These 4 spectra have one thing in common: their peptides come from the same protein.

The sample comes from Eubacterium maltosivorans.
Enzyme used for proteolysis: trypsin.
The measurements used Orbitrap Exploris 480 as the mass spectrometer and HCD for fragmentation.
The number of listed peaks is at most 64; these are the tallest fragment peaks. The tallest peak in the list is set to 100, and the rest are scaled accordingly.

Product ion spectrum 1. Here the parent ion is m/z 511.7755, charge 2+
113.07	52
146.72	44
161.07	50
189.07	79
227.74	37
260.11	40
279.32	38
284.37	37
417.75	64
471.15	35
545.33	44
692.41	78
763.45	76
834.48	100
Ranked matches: {"GMAAFLEKR": "99%"}
Fragment annotation:
113.07	52	?
146.72	44	?
161.07	50	a2
189.07	79	b2
227.74	37	?
260.11	40	b3
279.32	38	?
284.37	37	?
417.75	64	y7++
471.15	35	?
545.33	44	y4
692.41	78	y5
763.45	76	y6
834.48	100	y7

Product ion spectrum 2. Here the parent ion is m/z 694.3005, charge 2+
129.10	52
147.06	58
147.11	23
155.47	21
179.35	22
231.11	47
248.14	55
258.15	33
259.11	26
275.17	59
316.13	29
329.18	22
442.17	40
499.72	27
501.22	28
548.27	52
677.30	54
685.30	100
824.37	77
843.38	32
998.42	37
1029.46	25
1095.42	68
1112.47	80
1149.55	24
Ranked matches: {"QFGGC(pam)FESADQK": "90%"}
Fragment annotation:
129.10	52	y1-H2O
147.06	58	?
147.11	23	y1
155.47	21	?
179.35	22	?
231.11	47	?
248.14	55	a2
258.15	33	y2-NH3
259.11	26	b2-NH3
275.17	59	y2
316.13	29	b3-NH3
329.18	22	?
442.17	40	?
499.72	27	y8++
501.22	28	?
548.27	52	y5
677.30	54	y6
685.30	100	p-H2O++
824.37	77	y7
843.38	32	?
998.42	37	b9
1029.46	25	?
1095.42	68	b10-H2O
1112.47	80	y10
1149.55	24	?

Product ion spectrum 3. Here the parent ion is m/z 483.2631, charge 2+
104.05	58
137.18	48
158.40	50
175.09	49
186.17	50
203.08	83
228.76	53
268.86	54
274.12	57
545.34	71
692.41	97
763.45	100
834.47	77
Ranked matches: {"MAAFLEKR": "98%"}
Fragment annotation:
104.05	58	imm M
137.18	48	?
158.40	50	?
175.09	49	a2
186.17	50	?
203.08	83	b2
228.76	53	?
268.86	54	?
274.12	57	b3
545.34	71	y4
692.41	97	y5
763.45	100	y6
834.47	77	y7

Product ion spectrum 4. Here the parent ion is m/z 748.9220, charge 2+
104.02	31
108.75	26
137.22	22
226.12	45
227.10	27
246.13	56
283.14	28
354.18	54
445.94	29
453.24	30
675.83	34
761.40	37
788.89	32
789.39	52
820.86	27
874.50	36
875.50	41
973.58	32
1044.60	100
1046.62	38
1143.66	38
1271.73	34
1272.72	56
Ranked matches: {"PQGAVAVITIDREK": "99%"}
Fragment annotation:
104.02	31	?
108.75	26	?
137.22	22	?
226.12	45	b2
227.10	27	?
246.13	56	?
283.14	28	b3
354.18	54	b4
445.94	29	?
453.24	30	b5
675.83	34	?
761.40	37	y6
788.89	32	?
789.39	52	?
820.86	27	?
874.50	36	y7
875.50	41	?
973.58	32	y8
1044.60	100	y9
1046.62	38	?
1143.66	38	y10
1271.73	34	y12
1272.72	56	?

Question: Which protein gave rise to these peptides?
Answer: short-chain-enoyl-CoA hydratase (CPZ25_015200, A0A4P9CAJ7).

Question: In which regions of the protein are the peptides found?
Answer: PQGAVAVITIDREK (8-21), QFGGCFESADQK (229-240), GMAAFLEKR (242-250), MAAFLEKR (243-250).

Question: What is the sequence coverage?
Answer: The peptides cover 35 of the 258 residues, i.e. 14%.